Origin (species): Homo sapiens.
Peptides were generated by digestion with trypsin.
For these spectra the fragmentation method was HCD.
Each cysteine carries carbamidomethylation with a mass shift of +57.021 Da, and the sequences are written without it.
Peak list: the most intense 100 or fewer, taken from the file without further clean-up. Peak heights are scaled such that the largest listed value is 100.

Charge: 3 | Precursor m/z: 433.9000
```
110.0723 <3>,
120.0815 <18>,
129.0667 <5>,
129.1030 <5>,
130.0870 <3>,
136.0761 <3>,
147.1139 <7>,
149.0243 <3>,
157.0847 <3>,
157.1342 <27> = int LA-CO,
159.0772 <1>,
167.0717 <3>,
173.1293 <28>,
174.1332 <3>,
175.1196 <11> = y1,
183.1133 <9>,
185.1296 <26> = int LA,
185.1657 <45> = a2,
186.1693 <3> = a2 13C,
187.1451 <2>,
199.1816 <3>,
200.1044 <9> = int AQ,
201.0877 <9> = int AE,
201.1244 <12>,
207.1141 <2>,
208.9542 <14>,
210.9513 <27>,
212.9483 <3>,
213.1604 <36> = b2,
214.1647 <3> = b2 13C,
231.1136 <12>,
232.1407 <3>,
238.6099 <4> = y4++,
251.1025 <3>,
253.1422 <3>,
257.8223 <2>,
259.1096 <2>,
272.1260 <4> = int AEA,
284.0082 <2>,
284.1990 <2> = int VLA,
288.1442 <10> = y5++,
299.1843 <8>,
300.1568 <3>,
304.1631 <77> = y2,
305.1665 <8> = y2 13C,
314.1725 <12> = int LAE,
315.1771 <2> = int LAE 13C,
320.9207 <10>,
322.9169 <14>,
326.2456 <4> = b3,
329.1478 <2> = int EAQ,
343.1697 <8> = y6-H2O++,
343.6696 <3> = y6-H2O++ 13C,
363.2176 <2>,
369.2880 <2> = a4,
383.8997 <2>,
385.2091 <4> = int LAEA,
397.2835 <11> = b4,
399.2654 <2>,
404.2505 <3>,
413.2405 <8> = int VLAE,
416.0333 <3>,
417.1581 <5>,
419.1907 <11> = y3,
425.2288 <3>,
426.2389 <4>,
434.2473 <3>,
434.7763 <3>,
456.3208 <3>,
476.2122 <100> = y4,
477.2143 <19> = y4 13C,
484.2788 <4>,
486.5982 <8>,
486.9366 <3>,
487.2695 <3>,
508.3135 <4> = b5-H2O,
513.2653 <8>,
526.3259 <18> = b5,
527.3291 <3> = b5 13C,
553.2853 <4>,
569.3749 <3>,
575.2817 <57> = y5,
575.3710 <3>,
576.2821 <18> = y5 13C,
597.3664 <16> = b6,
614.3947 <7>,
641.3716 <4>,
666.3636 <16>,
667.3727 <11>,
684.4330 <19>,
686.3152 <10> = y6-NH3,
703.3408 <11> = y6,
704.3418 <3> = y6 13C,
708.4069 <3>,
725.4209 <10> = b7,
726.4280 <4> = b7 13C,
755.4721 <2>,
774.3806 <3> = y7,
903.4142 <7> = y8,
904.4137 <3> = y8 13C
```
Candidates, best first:
1. LVLAEAQVGDER - 0.90
Modifications: none
Monoisotopic mass: 1298.6830 Da
Bonds covered: 10 of 11
From protein: Basal cell adhesion molecule (BCAM, P50895)
Position in protein: 110-121
Organism: Homo sapiens
Precursor neutral mass: 1298.678 Da
Residues the ladder does not order: L1-V2